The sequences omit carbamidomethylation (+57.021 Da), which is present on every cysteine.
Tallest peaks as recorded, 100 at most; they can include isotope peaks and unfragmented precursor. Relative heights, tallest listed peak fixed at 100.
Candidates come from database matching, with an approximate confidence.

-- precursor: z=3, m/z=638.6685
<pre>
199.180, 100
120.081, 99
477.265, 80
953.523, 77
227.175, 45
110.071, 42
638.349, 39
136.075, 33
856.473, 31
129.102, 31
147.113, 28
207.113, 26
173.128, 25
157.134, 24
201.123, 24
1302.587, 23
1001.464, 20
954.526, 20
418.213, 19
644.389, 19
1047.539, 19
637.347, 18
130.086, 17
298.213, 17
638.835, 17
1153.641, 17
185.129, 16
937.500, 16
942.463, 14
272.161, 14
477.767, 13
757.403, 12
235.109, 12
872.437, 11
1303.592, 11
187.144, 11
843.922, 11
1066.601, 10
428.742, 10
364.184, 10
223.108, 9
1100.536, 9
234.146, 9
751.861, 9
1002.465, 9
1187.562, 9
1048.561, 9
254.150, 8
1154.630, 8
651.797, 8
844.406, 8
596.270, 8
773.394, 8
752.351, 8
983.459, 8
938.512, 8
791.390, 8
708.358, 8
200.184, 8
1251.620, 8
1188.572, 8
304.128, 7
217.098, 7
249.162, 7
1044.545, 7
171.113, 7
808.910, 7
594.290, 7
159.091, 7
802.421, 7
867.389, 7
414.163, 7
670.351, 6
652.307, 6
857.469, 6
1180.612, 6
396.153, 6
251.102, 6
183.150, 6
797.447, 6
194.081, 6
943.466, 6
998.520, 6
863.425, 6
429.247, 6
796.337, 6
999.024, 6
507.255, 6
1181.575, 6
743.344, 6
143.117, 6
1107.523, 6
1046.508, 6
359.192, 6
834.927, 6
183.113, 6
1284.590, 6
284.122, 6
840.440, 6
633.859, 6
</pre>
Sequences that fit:
1. FSSYYLSLPPDMRIPK, probability 90%
Mods: none
Molecular formula: C90H136N20O24S
Calculated monoisotopic mass: 1912.9757 Da
Precursor error: +4.2 ppm
Bond coverage: 8 of 15
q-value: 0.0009
Source protein: Asparagine synthetase [glutamine-hydrolyzing] (Asns, Q61024)
Location: 425-440
Taxon: Mus musculus
Labelled peaks: imm F (120.081), y8^2 (477.265), y8 (953.523), imm Y (136.075), y7 (856.473), y1-H2O (129.102), y1 (147.113), a2 (207.113), y8 isotope (954.526), y5 (644.389), y1-NH3 (130.086), y10 (1153.641), y8^2 isotope (477.767), b2 (235.109), y9 (1066.601), y7^2 (428.742), internal-YLS (364.184), b3-H2O (304.128), b2-H2O (217.098), internal-SYY (414.163), y7 isotope (857.469), internal-SYY-H2O (396.153), y7^2 isotope (429.247), b6-H2O (743.344), y14^2 (840.440), y11^2 (633.859)

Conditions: The study covers Homo sapiens and Mus musculus. Sample details: strain: C57BL/6; material: cerebellum; genotype: wild type; extract: whole tissue lysate (8 M urea); method: Orbitrap Exploris 480. Enzyme used for proteolysis: trypsin. The fragments were produced by HCD.